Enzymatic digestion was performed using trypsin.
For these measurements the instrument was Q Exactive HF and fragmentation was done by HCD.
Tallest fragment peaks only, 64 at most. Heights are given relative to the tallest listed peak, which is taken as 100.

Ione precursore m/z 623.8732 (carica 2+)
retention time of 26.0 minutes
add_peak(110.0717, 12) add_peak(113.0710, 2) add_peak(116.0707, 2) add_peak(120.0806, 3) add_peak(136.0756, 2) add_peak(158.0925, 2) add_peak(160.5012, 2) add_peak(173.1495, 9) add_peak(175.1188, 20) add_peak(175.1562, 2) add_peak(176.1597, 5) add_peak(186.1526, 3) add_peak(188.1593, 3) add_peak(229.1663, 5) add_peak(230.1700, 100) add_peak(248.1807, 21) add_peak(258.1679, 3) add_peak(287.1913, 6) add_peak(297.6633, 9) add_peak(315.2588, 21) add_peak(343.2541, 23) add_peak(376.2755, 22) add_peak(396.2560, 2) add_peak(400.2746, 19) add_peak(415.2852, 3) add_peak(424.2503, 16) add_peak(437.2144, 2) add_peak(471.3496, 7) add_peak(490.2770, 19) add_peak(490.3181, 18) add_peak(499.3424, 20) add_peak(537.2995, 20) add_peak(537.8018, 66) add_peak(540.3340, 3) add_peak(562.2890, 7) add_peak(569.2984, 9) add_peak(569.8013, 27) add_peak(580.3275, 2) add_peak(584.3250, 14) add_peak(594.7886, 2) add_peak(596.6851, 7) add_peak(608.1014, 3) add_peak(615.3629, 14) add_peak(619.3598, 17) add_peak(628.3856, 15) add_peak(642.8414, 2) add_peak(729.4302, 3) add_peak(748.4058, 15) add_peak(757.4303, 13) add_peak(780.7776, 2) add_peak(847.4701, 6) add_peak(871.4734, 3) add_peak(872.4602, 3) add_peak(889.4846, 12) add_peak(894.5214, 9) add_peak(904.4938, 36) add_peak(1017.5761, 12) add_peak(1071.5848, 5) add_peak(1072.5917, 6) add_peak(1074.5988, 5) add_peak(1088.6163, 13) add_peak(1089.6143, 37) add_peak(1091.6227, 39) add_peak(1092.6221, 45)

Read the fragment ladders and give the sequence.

The precursor m/z of 623.8732 at charge 2+ translates to a neutral mass of 1245.732 Da.

Here is the y series, read from the C-terminus and starting from water plus a proton (19.018):
y1 376.2755: +357.2577 = K(+229.16)
y2 490.3181: +114.0426 = N
y3 619.3598: +129.0417 = E
y4 748.4058: +129.0460 = E
y5 847.4701: +99.0643 = V
y6 904.4938: +57.0237 = G
MH+ - last y ion: 342.25 = L/I with the terminal +229.16

b series, read from the N-terminus, beginning at a proton (1.007):
b1 343.2541: +342.2468 = L/I with the terminal +229.16
b2 400.2746: +57.0205 = G
b3 499.3424: +99.0678 = V
b4 628.3856: +129.0432 = E
b5 757.4303: +129.0447 = E
b6 871.4734: +114.0431 = N
Step from the final b ion to the whole peptide (MH+ - H2O): 357.26 = K(+229.16)

The sequence assigned to this spectrum is (tmt)-LGVEENK(tmt), and its computed mass is 1245.733 Da. These steps cannot tell L from I.

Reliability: 98%
Labelled peaks: 376.2755 is y1; 490.3181 is y2; 619.3598 is y3; 748.4058 is y4; 847.4701 is y5; 904.4938 is y6; 343.2541 is b1; 400.2746 is b2; 499.3424 is b3; 628.3856 is b4; 757.4303 is b5; 871.4734 is b6; 315.2588 is a1; 471.3496 is a3; 729.4302 is a5; 615.3629 is parent-NH3(2+); 230.1700 is whole tag